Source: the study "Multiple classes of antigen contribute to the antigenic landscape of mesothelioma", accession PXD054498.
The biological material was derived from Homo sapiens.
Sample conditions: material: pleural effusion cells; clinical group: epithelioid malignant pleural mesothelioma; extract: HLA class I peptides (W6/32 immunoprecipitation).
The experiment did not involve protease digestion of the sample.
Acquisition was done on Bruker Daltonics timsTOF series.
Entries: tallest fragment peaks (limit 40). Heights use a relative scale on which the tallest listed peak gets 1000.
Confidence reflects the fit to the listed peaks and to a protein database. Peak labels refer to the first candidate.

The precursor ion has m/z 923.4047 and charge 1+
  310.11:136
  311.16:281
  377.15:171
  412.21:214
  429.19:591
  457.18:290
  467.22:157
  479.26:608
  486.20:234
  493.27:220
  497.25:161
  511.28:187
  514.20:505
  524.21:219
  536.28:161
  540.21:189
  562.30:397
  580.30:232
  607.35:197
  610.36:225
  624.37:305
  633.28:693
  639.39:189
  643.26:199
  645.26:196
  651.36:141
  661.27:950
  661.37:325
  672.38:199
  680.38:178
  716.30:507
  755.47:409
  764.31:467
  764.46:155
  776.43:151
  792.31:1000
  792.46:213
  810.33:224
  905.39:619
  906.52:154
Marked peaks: 310.11 -> b3; 429.19 -> a4; 457.18 -> b4; 467.22 -> y4; 486.20 -> a5; 514.20 -> b5; 633.28 -> a6; 643.26 -> b6-H2O; 661.27 -> b6; 764.31 -> a7; 792.31 -> b7; 905.39 -> prec-H2O
Best match: HDGFGFML, 99%
Modified residues: none
Chemical formula: C43H58N10O11S
Calculated monoisotopic mass: 922.4007 Da
Mass error: -3.6 ppm
Bonds covered: 5 of 7
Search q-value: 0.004
Measured neutral mass: 922.397 Da